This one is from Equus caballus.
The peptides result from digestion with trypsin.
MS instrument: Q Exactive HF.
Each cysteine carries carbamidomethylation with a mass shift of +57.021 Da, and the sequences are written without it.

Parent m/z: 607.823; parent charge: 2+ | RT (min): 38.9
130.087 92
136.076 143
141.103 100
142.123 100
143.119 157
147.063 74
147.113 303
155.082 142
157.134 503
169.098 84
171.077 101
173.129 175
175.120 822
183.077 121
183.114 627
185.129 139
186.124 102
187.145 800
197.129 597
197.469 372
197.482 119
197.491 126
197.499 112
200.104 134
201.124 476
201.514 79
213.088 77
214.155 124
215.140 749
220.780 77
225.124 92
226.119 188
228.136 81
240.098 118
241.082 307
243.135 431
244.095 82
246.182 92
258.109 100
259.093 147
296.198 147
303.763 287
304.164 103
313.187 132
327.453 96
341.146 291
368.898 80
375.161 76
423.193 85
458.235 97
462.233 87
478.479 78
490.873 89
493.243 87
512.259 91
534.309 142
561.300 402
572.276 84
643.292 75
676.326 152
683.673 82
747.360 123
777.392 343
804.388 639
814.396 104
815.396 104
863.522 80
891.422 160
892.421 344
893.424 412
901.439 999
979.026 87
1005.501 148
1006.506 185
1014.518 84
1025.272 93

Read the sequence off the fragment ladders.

The precursor ion (m/z 607.823, charge 2+) has a neutral mass of 1213.631 Da.

y ladder, starting at 19.018 for water plus a proton, read from the C-terminus:
y1 175.120: +156.102 = R
y2 304.164: +129.044 = E
y4 462.233: +158.069 = a gap, perhaps A + S, or G + T
y5 561.300: +99.067 = V
y6 676.326: +115.026 = D
y7 747.360: +71.034 = A
y8 804.388: +57.028 = G
y9 901.439: +97.051 = P
y10 1014.518: +113.079 = L/I
MH+ exceeds the last y ion by 200.12, corresponding to a gap, perhaps L/I + S, or T + V

Combined: [200.12]LPGADV[158.069]ER. These steps give only the mass of each gap. Read L as L or I.

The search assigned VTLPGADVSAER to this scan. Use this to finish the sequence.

200.12 = VT (calculated 200.116)
158.069 = SA (calculated 158.069)
The whole peptide comes to 1213.630 Da, against 1213.631 measured.

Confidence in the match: 99%
Fragment assignments: 173.129: a2, 175.120: y1, 183.114: b2-H2O, 201.124: b2, 226.119: internal PGA, 244.095: internal GAD, 296.198: b3-H2O, 304.164: y2, 341.146: internal PGAD, 462.233: y4, 561.300: y5, 676.326: y6, 747.360: y7, 804.388: y8, 901.439: y9, 1014.518: y10